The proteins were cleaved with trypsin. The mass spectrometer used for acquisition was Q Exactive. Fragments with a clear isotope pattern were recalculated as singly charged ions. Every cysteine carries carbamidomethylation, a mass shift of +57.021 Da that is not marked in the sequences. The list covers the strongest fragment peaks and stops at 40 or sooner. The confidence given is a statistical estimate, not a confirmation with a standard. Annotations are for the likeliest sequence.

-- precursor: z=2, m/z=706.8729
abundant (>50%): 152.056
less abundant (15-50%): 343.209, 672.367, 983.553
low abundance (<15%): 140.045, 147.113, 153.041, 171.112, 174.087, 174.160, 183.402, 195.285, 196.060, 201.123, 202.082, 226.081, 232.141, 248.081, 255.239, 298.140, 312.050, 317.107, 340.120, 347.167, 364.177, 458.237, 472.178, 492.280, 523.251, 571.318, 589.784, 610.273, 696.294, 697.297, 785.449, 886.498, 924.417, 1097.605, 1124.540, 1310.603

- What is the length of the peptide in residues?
  The peptide is 13 residues long.

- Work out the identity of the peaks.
  201.123 b2+; 298.140 b3-H2O+; 317.107 internal SDN; 343.209 y3+; 458.237 y4+; 492.280 y9++; 571.318 y5+; 672.367 y6+; 785.449 y7+; 886.498 y8+; 983.553 y9+; 1097.605 y10+; 1124.540 b11-NH3+

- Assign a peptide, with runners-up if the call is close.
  {"LSDNPTLTIDAPR": "99%"}

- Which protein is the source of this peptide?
  CCR4-NOT transcription complex subunit 9 (ntl-9, Q18224), residues 251 to 263.

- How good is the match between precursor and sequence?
  Calc. m/z 706.8726, error +0.4 ppm.

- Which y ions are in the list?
  y3, y4, y5, y6, y7, y8, y9 and y10.